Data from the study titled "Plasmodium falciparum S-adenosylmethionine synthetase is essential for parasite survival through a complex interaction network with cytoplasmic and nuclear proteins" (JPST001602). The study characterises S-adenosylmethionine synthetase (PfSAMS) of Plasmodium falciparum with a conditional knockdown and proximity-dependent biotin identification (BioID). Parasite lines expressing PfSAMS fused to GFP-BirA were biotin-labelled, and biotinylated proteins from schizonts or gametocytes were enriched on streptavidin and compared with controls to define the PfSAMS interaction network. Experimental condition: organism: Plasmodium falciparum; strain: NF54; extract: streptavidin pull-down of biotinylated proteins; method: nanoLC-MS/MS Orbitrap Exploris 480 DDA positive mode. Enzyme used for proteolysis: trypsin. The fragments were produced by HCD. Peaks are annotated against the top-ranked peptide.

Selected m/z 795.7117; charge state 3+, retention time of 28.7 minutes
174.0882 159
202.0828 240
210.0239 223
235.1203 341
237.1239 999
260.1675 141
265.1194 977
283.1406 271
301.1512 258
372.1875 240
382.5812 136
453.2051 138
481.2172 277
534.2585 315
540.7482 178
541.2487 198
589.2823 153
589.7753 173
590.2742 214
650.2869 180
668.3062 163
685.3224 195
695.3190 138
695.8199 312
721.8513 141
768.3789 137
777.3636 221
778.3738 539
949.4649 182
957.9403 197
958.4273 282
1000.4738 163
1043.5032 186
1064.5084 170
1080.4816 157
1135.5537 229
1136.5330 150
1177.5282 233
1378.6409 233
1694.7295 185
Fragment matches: y8 = 949.4649, y9 = 1064.5084, y10 = 1135.5537, y18(2+) = 957.9403, b2 = 202.0828, b3 = 301.1512, b4 = 372.1875, b3-H2O = 283.1406, a2 = 174.0882
What it could be:
- NSVAVGYVGC[Carbamidomethyl]GSVADLSEADMKR 90%
Chemical formula: C98H161N29O36S2 | Calculated mass: 2384.1100 Da | Precursor error: +1.4 ppm | Explained intensity: 19% | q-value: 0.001 | Measured neutral mass: 2384.113 Da | Order taken from the database: N1-S2, G6-V13, L16-R23